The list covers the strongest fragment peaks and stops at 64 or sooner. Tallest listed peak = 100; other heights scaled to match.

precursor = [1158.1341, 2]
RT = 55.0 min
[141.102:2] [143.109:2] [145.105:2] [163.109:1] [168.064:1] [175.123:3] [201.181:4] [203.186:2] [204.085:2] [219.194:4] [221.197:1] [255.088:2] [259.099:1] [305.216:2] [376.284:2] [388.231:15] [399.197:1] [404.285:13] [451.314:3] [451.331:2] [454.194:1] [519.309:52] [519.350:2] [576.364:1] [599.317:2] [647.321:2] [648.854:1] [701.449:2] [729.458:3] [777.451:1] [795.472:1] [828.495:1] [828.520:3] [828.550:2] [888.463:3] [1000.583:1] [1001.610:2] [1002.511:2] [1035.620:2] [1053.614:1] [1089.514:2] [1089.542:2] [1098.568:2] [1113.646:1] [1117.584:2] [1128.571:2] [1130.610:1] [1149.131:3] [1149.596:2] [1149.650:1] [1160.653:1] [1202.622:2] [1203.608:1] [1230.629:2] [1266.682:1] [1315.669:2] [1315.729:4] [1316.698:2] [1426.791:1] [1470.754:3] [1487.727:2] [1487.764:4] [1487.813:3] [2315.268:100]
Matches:
  (+304.21)-VDPLVGDLLSNLQGSDGGVR [secure]
Elemental formula: C92[13C]7H167N28[15N]O34; Mass error: +4.4 ppm; Explained intensity: 74%; Bond coverage: 12 of 19; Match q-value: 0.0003
Assigned peaks:
prec+	2315.268
b2+	519.309
y4+	388.231
b1+	404.285
y13+	1315.729
y9+	888.463
prec-H2O++	1149.131
y15-NH3+	1470.754
y1+	175.123
b4+	729.458
b5+	828.520
y7+	647.321
tag ion	305.216
y15+	1487.727
y10+	1002.511
y11+	1089.542
prec-NH3++	1149.596
a1+	376.284
y12+	1202.622
b7+	1000.583
b8+	1113.646

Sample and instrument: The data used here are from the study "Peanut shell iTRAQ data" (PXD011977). The sample was obtained from Arachis hypogaea. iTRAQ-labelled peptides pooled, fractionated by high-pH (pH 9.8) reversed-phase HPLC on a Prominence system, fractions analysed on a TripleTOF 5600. Sample details: run type: fraction series; material: shell; extract: high-pH reversed-phase peptide fraction; itraq channels: mixed treatment conditions. Peptides were produced with trypsin as the protease. The mass spectrometer was TripleTOF 5600.